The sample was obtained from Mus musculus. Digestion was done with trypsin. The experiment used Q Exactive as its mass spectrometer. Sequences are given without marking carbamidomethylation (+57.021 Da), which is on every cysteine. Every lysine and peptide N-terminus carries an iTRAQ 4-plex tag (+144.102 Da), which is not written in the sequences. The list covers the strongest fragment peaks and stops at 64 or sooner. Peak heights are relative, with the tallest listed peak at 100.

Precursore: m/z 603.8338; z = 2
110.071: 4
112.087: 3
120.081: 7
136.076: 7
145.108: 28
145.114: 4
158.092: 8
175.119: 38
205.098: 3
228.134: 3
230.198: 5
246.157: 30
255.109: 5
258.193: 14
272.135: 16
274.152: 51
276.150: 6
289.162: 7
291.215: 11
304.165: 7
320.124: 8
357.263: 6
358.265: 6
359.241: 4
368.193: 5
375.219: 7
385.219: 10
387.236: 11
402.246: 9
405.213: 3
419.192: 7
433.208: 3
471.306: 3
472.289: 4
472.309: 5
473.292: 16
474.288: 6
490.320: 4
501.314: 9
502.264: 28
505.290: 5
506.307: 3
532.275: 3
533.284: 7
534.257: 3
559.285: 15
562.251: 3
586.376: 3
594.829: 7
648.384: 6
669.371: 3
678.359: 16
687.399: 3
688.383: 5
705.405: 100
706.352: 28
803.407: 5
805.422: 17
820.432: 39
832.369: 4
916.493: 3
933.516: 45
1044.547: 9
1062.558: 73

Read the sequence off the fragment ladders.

A precursor at m/z 603.8338 with charge 2+ means a neutral mass of 1205.653 Da.

From a start of water plus a proton (19.018), the y ions read from the C-terminal end:
y1 175.119: +156.101 = R
y2 289.162: +114.043 = N
y3 402.246: +113.084 = L/I
y4 501.314: +99.068 = V
y5 648.384: +147.070 = F
y6 705.405: +57.021 = G
y7 820.432: +115.027 = D
y8 933.516: +113.084 = L/I
Step from the last y ion to MH+: 273.14 = E with the terminal +144.10

The b series is read from the N-terminus and starts from a proton (1.007):
b1 274.152: +273.145 = E with the terminal +144.10
b2 387.236: +113.084 = L/I
b3 502.264: +115.028 = D
b4 559.285: +57.021 = G
b5 706.352: +147.067 = F
b6 805.422: +99.070 = V
Final b -> MH+ less water: 383.23 = an unread stretch

Sequence matched: EIDGFVLNR (theoretical mass 1205.653 Da). The mass differences alone cannot distinguish L from I.

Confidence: 99%
Assignments: y6 (705.405) | b1 (274.152) | y8 (933.516) | y7 (820.432) | y1 (175.119) | a1 (246.157) | whole tag (145.108) | b3 (502.264) | b5 (706.352) | b6 (805.422) | a5 (678.359) | y2-NH3 (272.135) | b4 (559.285) | b2 (387.236) | y3-NH3 (385.219) | y3 (402.246) | y4 (501.314) | y1-NH3 (158.092) | internal-DGF (320.124) | imm(F) (120.081) | y2 (289.162) | internal-GFV (304.165) | precursor-H2O++ (594.829) | internal-DGFV (419.192) | y5 (648.384) | y6-NH3 (688.383) | y7-NH3 (803.407) | a2 (359.241) | imm(R-NH3) (112.087) | y8-NH3 (916.493) | internal-LN (228.134) | internal-GF (205.098) | internal-IDGF (433.208)